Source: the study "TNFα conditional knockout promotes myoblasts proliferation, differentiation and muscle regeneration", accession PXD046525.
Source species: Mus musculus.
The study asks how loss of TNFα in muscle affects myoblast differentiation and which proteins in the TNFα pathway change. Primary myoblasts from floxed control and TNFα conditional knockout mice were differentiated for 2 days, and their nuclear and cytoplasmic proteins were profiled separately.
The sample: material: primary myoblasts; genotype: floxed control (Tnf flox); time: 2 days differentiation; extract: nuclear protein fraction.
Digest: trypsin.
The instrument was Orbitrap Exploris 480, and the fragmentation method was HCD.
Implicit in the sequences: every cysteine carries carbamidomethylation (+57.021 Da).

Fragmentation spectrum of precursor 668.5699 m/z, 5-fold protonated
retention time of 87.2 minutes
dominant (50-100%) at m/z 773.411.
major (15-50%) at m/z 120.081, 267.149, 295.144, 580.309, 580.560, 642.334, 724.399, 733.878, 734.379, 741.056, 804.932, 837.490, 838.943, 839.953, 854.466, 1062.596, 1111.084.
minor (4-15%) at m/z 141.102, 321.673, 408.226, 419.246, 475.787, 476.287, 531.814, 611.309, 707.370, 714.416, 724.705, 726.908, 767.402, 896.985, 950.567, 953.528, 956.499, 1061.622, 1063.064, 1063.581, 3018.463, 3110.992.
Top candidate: GPVTNAAIILAPPSMLNPEFRPSLPLPHFNK
Reliability: 90%
Lower-ranked matches: none found
Modifications: none
Theoretical neutral mass: 3337.8009 Da
Precursor error: +3.6 ppm
Share of listed intensity explained: 47%
Protein match: WD repeat-containing protein 18 (Wdr18, Q4VBE8)
Neutral mass: 3337.813 Da
Stretches of unproven order: G1-A7, P13-M15, P18-E19, F20-L26, P27-H28, F29-K31
Ion assignments:
408.226: y3
642.334: y5
321.673: y5^2
726.908: y12^2
839.953: y14^2
896.985: y15^2
953.528: y16^2
1111.084: y19^2
741.056: y19^3
773.411: y20^3
611.309: b7
724.399: b8
837.490: b9
950.567: b10
707.370: b8-17
120.081: imm F